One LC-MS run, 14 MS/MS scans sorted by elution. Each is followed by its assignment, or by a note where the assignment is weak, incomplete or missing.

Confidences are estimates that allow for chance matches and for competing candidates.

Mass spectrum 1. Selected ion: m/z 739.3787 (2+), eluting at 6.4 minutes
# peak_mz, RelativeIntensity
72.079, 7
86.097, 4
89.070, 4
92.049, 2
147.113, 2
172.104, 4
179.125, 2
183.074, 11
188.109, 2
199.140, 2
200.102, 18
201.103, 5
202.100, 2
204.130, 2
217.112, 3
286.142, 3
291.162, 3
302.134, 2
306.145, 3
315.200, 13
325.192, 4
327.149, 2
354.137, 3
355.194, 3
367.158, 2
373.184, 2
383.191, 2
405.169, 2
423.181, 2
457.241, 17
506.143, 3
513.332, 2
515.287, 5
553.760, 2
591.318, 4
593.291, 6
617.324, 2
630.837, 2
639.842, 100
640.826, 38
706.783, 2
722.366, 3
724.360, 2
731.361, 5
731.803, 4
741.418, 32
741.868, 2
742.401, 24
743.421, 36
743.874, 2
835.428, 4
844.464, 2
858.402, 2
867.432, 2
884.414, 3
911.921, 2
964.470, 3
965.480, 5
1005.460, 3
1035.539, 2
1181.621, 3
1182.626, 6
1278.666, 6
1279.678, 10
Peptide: AQPPGQGDLVAEPAK [0.90]
Formula: C64H104N18O22 | Precursor error: -9.7 ppm | Share of listed intensity explained: 38% | Precursor neutral mass: 1476.743 Da
Annotation:
147.113  y1
315.200  y3
515.287  y5
1181.621  y12
591.318  y12++
1278.666  y13
639.842  y13++
200.102  b2
630.837  y13-H2O++
183.074  b2-NH3
286.142  int. GDL
72.079  imm V
86.097  imm L/I

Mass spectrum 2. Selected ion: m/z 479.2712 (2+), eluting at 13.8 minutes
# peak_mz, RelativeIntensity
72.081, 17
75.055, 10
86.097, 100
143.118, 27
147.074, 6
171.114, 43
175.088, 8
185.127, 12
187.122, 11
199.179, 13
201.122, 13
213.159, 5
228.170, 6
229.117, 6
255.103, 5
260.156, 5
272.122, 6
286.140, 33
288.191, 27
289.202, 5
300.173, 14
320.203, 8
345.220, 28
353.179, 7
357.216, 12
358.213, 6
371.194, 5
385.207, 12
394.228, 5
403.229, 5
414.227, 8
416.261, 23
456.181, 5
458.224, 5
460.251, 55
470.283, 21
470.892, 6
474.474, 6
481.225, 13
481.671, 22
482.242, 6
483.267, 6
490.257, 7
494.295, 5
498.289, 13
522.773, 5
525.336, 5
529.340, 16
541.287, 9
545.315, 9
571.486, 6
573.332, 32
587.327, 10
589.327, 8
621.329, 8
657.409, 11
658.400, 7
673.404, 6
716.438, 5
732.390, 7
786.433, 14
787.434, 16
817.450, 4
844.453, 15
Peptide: LGDVLGDIR [0.99]
Formula: C41H72N12O14 | Precursor error: -1.3 ppm | Share of listed intensity explained: 48% | Precursor neutral mass: 956.528 Da
Annotation:
403.229  y3
460.251  y4
573.332  y5
787.434  y7
844.453  y8
171.114  b2
286.140  b3
385.207  b4
498.289  b5
143.118  a2
357.216  a4
201.122  int. DI-CO
213.159  int. VL
229.117  int. DI
272.122  int. GDV
72.081  imm V
86.097  imm L/I

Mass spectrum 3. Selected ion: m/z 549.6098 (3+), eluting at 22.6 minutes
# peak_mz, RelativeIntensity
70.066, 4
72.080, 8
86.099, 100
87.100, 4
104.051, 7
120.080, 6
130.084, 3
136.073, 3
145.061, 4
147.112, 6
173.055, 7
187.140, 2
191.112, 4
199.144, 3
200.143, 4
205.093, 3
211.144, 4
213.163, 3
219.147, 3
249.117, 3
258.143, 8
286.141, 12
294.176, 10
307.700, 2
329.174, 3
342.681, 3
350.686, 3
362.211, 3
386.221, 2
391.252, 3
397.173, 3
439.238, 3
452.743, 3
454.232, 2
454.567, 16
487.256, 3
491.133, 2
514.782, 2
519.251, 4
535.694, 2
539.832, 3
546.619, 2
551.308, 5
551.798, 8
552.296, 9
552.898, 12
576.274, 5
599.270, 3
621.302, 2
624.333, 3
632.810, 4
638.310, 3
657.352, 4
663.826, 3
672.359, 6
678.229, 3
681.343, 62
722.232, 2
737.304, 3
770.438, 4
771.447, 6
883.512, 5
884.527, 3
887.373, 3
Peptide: DGLPINNHSELYFK [0.99]
Formula: C75H111N19O23 | Precursor error: -1.5 ppm | Share of listed intensity explained: 59% | Precursor neutral mass: 1645.808 Da
Annotation:
147.112  y1
294.176  y2
519.251  y8++
576.274  y9++
632.810  y10++
681.343  y11++
454.567  y11+++
173.055  b2
286.141  b3
130.084  y1-NH3
145.061  a2
258.143  a3
211.144  int. LP
70.066  imm P
86.099  imm L/I
120.080  imm F
136.073  imm Y

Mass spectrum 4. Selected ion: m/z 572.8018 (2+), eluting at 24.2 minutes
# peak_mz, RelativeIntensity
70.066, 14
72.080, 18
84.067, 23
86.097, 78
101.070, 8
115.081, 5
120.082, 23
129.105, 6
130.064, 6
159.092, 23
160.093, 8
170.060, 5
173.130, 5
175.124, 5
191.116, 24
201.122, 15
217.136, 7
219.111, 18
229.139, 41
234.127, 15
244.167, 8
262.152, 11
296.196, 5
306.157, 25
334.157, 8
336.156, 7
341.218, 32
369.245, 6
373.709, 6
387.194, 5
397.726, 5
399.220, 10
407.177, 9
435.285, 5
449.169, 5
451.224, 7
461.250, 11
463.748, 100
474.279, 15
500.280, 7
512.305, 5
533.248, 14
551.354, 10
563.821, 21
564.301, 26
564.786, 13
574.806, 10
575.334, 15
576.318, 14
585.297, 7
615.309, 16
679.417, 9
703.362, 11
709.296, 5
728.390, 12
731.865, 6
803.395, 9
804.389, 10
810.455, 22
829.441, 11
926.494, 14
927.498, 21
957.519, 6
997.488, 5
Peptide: AFPTIDLPDR [0.99]
Formula: C52H81N13O16 | Precursor error: -2.9 ppm | Share of listed intensity explained: 35% | Precursor neutral mass: 1143.589 Da
Annotation:
387.194  y3
500.280  y4
615.309  y5
728.390  y6
829.441  y7
926.494  y8
463.748  y8++
219.111  b2
191.116  a2
70.066  imm P
86.097  imm L/I
120.082  imm F
Probably mixed in: WFMQPIPPK/2 at m/z 572.30, with y3 341.218, y5 551.354, y7 810.455, y8 957.519, b8 997.488

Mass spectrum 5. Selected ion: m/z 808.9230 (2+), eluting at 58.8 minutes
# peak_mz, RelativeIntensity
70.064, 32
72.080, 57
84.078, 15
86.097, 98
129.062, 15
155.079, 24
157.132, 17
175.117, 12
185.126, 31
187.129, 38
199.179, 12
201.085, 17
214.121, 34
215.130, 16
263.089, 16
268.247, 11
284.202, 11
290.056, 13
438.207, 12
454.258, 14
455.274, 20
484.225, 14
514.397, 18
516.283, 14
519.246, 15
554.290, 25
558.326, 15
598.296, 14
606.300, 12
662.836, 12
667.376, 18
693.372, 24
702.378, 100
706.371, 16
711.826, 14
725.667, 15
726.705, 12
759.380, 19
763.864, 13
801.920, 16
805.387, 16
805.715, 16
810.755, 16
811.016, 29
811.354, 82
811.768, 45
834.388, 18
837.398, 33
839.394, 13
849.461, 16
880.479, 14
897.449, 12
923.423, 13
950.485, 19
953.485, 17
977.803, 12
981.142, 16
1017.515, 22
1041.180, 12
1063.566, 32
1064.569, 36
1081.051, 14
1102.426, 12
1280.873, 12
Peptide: VNPGSVILSAEMMLR [0.90]
Formula: C69H121N19O21S2 | Precursor error: -6.9 ppm | Share of listed intensity explained: 38% | Precursor neutral mass: 1615.831 Da
Annotation:
175.117  y1
837.398  y7
950.485  y8
1063.566  y9
702.378  y13++
759.380  y14++
214.121  b2
554.290  b6
667.376  b7
693.372  y13-H2O++
70.064  imm P
72.080  imm V
86.097  imm L/I
1064.569  y9 isotope

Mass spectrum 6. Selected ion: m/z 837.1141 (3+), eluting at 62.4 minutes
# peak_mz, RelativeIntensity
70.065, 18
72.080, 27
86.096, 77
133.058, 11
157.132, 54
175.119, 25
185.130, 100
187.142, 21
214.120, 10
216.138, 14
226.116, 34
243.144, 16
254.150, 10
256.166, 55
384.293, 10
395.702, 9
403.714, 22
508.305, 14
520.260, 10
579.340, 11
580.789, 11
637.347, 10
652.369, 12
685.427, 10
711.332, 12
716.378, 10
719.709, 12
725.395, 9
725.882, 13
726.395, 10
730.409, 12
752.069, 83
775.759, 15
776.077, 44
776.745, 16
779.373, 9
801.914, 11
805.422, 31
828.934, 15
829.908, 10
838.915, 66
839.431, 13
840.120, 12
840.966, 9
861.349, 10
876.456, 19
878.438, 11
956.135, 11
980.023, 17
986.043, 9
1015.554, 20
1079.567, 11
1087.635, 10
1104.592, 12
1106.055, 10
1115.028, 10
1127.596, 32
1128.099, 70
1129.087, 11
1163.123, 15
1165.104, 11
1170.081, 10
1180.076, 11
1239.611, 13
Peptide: AIAPQAEIILLHAYEAPFEASVR [0.90]
Formula: C116H181N29O33 | Precursor error: -6.8 ppm | Share of listed intensity explained: 48% | Precursor neutral mass: 2508.320 Da
Annotation:
175.119  y1
805.422  y7
876.456  y8
1239.611  y11
801.914  y14++
1127.596  y20++
752.069  y20+++
1163.123  y21++
185.130  b2
256.166  b3
157.132  a2
652.369  int. PQAEII
70.065  imm P
72.080  imm V
86.096  imm L/I
1128.099  y20++ isotope

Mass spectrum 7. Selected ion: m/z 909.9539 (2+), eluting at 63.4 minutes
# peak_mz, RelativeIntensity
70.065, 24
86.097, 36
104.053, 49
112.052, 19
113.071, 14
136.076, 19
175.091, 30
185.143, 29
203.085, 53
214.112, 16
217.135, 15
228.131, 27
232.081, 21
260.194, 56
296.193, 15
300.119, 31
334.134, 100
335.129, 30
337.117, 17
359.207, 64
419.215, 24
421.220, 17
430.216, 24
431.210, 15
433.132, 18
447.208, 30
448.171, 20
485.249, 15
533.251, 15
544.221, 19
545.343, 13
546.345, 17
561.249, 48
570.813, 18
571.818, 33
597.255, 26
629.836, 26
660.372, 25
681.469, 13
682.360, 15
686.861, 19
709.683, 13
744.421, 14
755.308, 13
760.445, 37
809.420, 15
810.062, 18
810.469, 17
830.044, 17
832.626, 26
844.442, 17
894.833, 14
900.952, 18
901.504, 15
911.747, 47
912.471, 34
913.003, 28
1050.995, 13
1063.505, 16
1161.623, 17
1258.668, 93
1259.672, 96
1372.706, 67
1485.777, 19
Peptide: MAMLNPSDSIVDWVLK [0.99]
Formula: C81H131N19O24S2 | Precursor error: -6.8 ppm | Share of listed intensity explained: 46% | Precursor neutral mass: 1817.893 Da
Annotation:
260.194  y2
545.343  y4
660.372  y5
1161.623  y10
1258.668  y11
629.836  y11++
1372.706  y12
686.861  y12++
1485.777  y13
844.442  y15++
203.085  b2
447.208  b4
561.249  b5
544.221  b5-NH3
175.091  a2
419.215  a4
900.952  prec-H2O++
300.119  int. PSD
70.065  imm P
86.097  imm L/I
104.053  imm M
1259.672  y11 isotope

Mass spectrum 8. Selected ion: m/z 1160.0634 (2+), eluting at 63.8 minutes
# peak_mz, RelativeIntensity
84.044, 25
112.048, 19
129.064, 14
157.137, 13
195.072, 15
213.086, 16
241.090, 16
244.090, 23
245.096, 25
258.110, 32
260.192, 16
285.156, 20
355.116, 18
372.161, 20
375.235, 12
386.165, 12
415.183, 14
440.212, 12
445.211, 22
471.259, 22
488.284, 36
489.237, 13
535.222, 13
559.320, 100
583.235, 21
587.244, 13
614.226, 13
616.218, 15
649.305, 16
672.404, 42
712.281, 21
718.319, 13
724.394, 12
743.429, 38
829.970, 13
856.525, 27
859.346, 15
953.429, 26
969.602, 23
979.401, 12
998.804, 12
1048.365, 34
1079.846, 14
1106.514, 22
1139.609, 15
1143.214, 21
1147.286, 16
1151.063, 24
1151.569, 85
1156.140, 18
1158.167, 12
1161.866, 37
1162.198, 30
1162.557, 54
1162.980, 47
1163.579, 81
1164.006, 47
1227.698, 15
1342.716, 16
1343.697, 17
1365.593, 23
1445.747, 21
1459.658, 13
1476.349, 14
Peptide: QENLDEFTDEEILALANNLK [0.45]; else QENLDEFTDEEIIALANNLK [0.45]
Mass alone cannot separate the I and L versions.
Precursor neutral mass: 2318.112 Da
Annotation (best match):
488.284  y4
559.320  y5
672.404  y6
856.525  y8
969.602  y9
1227.698  y11
1342.716  y12
258.110  b2
471.259  y4-NH3
583.235  b5-NH3
712.281  b6-NH3
859.346  b7-NH3
1151.063  prec-H2O++
1151.569  prec-NH3++
84.044  imm E-H2O

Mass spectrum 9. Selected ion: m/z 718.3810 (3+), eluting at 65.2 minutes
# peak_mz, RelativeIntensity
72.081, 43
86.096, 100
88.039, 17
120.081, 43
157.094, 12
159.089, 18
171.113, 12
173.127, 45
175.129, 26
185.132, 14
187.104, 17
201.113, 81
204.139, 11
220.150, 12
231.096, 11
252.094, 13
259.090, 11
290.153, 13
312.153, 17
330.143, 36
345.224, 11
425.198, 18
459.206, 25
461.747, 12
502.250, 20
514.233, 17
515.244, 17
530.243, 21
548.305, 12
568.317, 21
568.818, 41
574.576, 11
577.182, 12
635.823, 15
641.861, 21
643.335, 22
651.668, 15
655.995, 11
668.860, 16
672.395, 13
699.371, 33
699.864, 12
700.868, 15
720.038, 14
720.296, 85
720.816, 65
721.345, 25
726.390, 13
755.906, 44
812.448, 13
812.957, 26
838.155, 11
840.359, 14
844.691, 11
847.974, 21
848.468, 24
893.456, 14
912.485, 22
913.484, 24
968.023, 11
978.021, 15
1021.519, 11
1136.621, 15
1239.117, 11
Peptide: SLEEALLDFPGAAIVISHDR [0.90]
Formula: C96H153N25O31 | Precursor error: +2.2 ppm | Share of listed intensity explained: 40% | Precursor neutral mass: 2152.121 Da
Annotation:
514.233  y4
726.390  y6
568.317  y11++
641.861  y12++
699.371  y13++
755.906  y14++
812.448  y15++
847.974  y16++
912.485  y17++
459.206  b4
530.243  b5
643.335  b6
312.153  b3-H2O
173.127  a2
502.250  a5
72.081  imm V
86.096  imm L/I
88.039  imm D
120.081  imm F
848.468  y16++ isotope

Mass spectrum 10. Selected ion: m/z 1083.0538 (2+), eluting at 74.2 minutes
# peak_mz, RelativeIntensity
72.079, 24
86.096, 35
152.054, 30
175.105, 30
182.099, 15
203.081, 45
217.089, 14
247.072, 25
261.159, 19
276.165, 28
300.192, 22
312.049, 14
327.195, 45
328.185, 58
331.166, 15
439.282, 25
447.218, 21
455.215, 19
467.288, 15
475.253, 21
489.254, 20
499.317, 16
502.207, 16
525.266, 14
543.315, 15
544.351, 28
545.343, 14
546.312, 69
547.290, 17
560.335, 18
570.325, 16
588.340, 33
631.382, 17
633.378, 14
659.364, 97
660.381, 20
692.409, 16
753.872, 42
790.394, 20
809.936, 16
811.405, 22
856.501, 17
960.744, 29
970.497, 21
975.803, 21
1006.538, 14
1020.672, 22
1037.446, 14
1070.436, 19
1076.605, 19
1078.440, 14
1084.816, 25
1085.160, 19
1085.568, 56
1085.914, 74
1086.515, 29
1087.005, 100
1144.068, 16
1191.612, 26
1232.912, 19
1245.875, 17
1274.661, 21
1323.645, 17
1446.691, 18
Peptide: IDVLFAPSMWPESFGLVTR [0.90]
Formula: C102H153N23O27S | Precursor error: -4.5 ppm | Share of listed intensity explained: 28% | Precursor neutral mass: 2164.093 Da
Annotation:
276.165  y2
545.343  y5
692.409  y6
1191.612  y10
753.872  y13++
328.185  b3
588.340  b5
659.364  b6
570.325  b5-H2O
300.192  a3
631.382  a6
475.253  int. DVLF
502.207  int. PSMW
72.079  imm V
86.096  imm L/I

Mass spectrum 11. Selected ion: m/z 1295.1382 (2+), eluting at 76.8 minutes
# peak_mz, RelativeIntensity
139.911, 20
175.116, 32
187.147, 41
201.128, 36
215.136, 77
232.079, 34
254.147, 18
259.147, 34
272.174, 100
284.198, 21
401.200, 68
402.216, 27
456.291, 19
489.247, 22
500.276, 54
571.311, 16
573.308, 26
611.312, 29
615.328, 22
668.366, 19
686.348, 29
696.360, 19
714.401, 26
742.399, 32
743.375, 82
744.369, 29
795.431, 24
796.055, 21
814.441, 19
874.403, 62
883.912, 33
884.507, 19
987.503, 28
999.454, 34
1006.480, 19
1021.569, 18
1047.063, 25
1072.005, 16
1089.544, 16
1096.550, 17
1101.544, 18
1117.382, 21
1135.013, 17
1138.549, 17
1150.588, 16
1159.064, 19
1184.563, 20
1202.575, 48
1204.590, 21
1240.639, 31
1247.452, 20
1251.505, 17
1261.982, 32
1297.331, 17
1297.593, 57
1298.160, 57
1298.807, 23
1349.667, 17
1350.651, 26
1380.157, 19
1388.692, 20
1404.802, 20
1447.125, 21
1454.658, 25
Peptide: VTIEDAIAADQIFNTLMGDAVEPR [0.50]; else VTIEDAIAADQLFNTLMGDAVEPR [0.50]
Mass alone cannot separate the I and L versions.
Precursor neutral mass: 2588.262 Da
Annotation (best match):
175.116  y1
272.174  y2
500.276  y4
571.311  y5
686.348  y6
743.375  y7
874.403  y8
987.503  y9
1202.575  y11
1349.667  y12
1138.549  y21++
742.399  b7
1240.639  b12
1184.563  y11-H2O
611.312  b6-H2O
795.431  b8-H2O
714.401  a7

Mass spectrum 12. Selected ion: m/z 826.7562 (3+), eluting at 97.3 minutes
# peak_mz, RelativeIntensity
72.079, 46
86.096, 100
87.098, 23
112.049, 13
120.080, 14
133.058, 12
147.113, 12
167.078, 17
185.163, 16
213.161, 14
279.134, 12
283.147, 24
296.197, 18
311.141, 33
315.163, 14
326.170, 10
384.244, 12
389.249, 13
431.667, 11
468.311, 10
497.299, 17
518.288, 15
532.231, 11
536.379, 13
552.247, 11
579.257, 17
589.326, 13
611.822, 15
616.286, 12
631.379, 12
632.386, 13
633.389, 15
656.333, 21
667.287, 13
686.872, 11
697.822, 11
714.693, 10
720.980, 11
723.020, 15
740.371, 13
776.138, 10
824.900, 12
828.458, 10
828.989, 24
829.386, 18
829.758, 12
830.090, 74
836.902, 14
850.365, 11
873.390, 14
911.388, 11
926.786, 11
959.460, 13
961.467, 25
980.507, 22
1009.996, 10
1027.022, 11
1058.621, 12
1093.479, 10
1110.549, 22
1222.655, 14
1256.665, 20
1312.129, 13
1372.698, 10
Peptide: YFPDPDLLPVVIEDSFLETIR [0.90]
Formula: C117H176N24O35 | Precursor error: -10.6 ppm | Share of listed intensity explained: 37% | Precursor neutral mass: 2477.247 Da
Annotation:
389.249  y3
518.288  y4
631.379  y5
980.507  y8
1222.655  y10
611.822  y10++
311.141  b2
961.467  b8
1256.665  b11
283.147  a2
296.197  int. PVV
326.170  int. PDL
72.079  imm V
86.096  imm L/I
120.080  imm F
87.098  imm L/I isotope

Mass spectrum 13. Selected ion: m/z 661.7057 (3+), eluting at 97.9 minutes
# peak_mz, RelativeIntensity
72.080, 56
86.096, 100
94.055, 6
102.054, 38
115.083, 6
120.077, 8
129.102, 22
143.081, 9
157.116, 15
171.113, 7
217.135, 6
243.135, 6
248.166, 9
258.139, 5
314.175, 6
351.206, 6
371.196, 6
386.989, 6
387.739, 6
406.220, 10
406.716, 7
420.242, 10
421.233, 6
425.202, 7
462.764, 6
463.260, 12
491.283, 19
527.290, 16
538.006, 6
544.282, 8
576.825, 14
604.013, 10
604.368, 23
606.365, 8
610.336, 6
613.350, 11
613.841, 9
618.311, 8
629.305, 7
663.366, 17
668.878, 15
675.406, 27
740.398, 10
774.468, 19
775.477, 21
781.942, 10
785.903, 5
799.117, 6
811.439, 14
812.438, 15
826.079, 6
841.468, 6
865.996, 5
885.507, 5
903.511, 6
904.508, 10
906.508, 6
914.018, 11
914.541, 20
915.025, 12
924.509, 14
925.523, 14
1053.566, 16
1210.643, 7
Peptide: GVPPGVIFEALEVALATATK [0.90]
Formula: C92H151N21O27 | Precursor error: -6.8 ppm | Share of listed intensity explained: 42% | Precursor neutral mass: 1982.095 Da
Annotation:
420.242  y4
491.283  y5
604.368  y6
675.406  y7
774.468  y8
387.739  y8++
903.511  y9
914.018  y18++
351.206  b4
885.507  y9-H2O
129.102  a2
72.080  imm V
86.096  imm L/I
102.054  imm E

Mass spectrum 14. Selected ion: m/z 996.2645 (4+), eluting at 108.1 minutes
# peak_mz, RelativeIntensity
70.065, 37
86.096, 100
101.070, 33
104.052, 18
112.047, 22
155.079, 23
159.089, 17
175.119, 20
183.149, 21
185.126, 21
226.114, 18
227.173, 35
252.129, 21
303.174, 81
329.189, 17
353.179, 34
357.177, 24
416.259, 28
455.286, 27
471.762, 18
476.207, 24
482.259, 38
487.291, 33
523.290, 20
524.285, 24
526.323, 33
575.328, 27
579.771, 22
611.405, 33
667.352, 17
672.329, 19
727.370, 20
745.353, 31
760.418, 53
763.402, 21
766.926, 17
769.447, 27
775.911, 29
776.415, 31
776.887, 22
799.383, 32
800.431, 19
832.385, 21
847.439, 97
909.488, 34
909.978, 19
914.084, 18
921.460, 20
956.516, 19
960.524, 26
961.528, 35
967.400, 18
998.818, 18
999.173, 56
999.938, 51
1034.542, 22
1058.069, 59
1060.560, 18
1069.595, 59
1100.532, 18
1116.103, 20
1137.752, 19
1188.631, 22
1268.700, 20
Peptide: LLLDLAEMGLPTATEALDPISPQYLQDLISWSAIGAR [0.90]
Formula: C180H289N43O56S | Precursor error: -13.1 ppm | Share of listed intensity explained: 47% | Precursor neutral mass: 3981.029 Da
Annotation:
175.119  y1
303.174  y3
416.259  y4
487.291  y5
760.418  y7
847.439  y8
960.524  y9
1188.631  y11
909.488  y16++
1058.069  y19++
227.173  b2
455.286  b4
956.516  b9
1069.595  b10
471.762  y9-H2O++
357.177  int. LQD
523.290  int. PISPQ
745.353  int. PQYLQD
70.065  imm P
86.096  imm L/I
101.070  imm Q
104.052  imm M
159.089  imm W

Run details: Species of origin: Pseudomonas putida KT2440. Conditions of this sample: strain: KT2440; material: cell pellet; time: 10 hours. Protein digestion was performed with trypsin. Source instrument: 6550 iFunnel Q-TOF LC/MS.